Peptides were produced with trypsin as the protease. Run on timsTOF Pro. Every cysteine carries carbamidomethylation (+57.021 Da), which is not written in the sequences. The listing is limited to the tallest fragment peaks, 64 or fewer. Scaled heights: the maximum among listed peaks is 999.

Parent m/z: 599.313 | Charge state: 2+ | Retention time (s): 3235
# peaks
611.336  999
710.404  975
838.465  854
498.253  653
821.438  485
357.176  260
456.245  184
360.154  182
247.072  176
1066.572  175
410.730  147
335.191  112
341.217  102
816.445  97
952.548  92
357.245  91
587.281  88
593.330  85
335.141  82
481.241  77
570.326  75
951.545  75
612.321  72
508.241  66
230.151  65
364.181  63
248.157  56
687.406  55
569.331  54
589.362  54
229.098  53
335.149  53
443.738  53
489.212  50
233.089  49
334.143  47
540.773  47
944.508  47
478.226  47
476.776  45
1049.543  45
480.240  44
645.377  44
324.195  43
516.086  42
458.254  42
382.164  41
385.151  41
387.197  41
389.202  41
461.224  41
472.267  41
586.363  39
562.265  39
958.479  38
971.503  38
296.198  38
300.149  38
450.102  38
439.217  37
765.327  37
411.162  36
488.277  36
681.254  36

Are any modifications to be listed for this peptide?
No, there is none to report.

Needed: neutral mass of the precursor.
Subtract 1.00728 from the m/z and multiply the result by 2: 1196.611 Da.

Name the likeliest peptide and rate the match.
{"MDIQVIYSTK": "99%"}

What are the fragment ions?
248.157 y2 | 335.191 y3 | 498.253 y4 | 611.336 y5 | 710.404 y6 | 838.465 y7 | 951.545 y8 | 1066.572 y9 | 247.072 b2 | 360.154 b3 | 587.281 b5 | 230.151 y2-H2O | 480.240 y4-H2O | 593.330 y5-H2O | 821.438 y7-NH3 | 410.730 y7-H2O++ | 1049.543 y9-NH3 | 341.217 internal IQV | 357.176 internal DIQ | 456.245 internal DIQV

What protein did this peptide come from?
Metalloproteinase inhibitor 3-like isoform X1 (LOC113054935, A0A6P6KW45, Carassius auratus), residues 79 to 88.